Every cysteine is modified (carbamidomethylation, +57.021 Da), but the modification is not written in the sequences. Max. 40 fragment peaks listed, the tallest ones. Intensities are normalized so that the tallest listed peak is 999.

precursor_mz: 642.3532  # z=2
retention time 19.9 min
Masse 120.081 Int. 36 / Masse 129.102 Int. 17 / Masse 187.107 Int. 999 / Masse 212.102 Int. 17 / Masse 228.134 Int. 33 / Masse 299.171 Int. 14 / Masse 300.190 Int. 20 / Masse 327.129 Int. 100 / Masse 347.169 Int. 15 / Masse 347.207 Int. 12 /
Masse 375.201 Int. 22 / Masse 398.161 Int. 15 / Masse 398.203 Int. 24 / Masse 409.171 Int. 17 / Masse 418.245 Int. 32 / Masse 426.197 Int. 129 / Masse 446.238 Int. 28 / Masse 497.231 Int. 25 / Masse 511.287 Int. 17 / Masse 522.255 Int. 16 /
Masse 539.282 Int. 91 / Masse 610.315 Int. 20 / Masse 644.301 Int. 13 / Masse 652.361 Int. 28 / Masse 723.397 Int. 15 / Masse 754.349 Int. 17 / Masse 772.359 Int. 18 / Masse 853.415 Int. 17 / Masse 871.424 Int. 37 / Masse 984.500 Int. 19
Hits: {"AGVFAPNDVIIPA": "confident"}
Precursor error: -0.2 ppm; Intensity explained: 89%; Cleavages seen: 7 of 12; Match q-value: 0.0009; Protein: Large ribosomal subunit protein uL10 (rplp0, P22685); Location: 112-124; Taxon: Dictyostelium discoideum; Neutral mass: 1282.692 Da; Stretches of unproven order: A1-V3, P6-D8, P12-A13
Fragment ions:
y2+ 187.107
int. PNDV 426.197
int. PND 327.129
int. PNDVI 539.282
b9+ 871.424
imm. F 120.081
b3+ 228.134
a5+ 418.245
int. PNDVII 652.361
b5+ 446.238
b4+ 375.201
y3+ 300.190
b8+ 772.359
b8-H2O+ 754.349
b9-H2O+ 853.415
int. PN 212.102
y7-H2O+ 723.397
a4+ 347.207

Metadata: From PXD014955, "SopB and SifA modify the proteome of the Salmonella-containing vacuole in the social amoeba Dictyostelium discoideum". Organisms in this study: Dictyostelium discoideum and Salmonella enterica subsp. enterica serovar Typhimurium str. 14028S. Sample conditions: fraction: gel slice 7. Peptides were produced with trypsin as the protease. Fragment spectra were generated by HCD and measured on Q Exactive.